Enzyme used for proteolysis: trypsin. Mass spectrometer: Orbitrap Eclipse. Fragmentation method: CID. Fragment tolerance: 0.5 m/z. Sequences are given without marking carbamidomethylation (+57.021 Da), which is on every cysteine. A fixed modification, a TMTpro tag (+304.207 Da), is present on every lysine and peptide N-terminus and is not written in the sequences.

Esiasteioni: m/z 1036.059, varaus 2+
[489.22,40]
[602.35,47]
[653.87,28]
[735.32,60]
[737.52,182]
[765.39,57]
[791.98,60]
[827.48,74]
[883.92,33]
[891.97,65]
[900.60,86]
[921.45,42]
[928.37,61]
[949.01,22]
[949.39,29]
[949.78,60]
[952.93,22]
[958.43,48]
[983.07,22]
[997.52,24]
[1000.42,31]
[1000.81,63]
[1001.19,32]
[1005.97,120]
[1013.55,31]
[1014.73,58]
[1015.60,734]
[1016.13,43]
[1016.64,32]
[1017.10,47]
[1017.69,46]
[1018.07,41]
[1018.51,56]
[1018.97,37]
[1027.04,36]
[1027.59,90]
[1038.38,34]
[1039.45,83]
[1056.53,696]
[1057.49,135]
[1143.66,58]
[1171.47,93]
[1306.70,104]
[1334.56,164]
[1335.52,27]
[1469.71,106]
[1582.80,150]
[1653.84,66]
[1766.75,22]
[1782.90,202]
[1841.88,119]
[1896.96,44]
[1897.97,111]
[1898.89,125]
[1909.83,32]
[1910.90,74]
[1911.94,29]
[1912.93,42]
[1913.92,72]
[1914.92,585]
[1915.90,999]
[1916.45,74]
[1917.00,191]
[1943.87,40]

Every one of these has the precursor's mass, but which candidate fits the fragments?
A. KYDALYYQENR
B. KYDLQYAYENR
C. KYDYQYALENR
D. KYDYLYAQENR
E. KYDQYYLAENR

KYDQYYLAENR, labeled E. Matches (b and y ions) = 12 for A, 12 for B, 18 for C, 12 for D and 23 for E.

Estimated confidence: confident, 99%
Labelled peaks: {"b3": 1015.60, "y8": 1056.53, "b9": 1782.90, "b1": 737.52, "y10": 1334.56, "b7": 1582.80, "y8 iso1": 1057.49, "b6": 1469.71, "b5": 1306.70, "y9": 1171.47, "b2": 900.60, "y8-NH3": 1039.45, "b8": 1653.84, "b9²⁺": 891.97, "y7": 928.37, "b6²⁺": 735.32, "b4": 1143.66, "y6": 765.39, "y5": 602.35, "b10": 1896.96, "y4": 489.22, "p-H2O²⁺": 1027.04, "y8-H2O": 1038.38, "b5²⁺": 653.87, "y10 iso1": 1335.52, "b3-H2O": 997.52, "b10²⁺": 949.01}